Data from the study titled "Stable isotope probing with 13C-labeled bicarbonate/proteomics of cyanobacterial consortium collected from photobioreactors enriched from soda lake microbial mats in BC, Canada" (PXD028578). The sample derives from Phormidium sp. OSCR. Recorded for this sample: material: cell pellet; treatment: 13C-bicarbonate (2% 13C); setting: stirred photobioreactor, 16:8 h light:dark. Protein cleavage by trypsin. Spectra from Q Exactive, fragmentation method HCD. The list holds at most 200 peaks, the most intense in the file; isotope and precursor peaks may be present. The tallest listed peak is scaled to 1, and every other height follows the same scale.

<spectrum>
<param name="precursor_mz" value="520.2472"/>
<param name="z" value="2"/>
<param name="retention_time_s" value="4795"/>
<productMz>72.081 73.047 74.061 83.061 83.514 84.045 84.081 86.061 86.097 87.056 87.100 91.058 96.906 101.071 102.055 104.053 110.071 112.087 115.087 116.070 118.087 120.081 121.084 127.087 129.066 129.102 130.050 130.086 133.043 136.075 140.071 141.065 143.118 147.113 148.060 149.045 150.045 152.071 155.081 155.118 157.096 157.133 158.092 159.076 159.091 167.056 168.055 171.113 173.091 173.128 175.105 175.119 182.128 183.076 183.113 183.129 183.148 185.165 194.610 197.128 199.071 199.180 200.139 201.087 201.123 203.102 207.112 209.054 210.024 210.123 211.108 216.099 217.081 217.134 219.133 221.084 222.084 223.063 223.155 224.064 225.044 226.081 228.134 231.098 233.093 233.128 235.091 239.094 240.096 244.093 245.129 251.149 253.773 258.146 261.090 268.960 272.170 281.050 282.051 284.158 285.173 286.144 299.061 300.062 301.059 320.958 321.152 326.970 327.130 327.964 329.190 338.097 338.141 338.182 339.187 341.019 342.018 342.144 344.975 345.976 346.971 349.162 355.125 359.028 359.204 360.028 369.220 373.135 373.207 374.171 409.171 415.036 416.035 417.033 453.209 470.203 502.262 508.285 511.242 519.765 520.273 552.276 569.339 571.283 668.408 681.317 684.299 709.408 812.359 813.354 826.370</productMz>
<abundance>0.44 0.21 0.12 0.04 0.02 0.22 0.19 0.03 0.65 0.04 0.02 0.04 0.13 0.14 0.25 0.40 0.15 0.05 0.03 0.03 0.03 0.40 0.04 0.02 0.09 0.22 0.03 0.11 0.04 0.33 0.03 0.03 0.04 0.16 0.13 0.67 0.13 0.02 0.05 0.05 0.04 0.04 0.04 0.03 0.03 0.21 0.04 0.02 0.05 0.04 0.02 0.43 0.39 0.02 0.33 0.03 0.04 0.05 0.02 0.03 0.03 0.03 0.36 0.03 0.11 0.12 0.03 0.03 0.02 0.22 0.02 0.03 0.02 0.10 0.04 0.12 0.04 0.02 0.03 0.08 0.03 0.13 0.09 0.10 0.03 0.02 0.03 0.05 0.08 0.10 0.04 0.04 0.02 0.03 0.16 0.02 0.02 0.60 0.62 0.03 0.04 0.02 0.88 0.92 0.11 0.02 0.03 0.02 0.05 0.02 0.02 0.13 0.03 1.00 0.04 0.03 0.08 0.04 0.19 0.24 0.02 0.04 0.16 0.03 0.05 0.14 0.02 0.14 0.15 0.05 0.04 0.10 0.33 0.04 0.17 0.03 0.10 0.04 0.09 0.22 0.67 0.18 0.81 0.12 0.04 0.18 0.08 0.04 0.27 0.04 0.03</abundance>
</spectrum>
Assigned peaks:
Imm-V: 72.081
Imm-E-H2O: 84.045
a1: 101.071
Imm-E: 102.055
Imm-M: 104.053
Imm-R-NH3: 112.087
Imm-Y: 136.075
y1-NH3: 158.092
y1: 175.119
a2: 200.139
b2-H2O: 210.123
b2-NH3: 211.108
b2: 228.134
y2-NH3: 321.152
y2: 338.182
y2 13C: 339.187
b3-NH3: 342.144
y3: 453.209
b4-H2O: 470.203
parent-H2O^2: 511.242
y4: 552.276
y5: 681.317
b6-H2O: 684.299
y6: 812.359
Top candidate: QVMEVDYR
Probability: 99%
Modifications: none; Formula: C44H70N12O15S; Observed mass: 1038.480 Da; Order not shown by the fragments: Q1-V2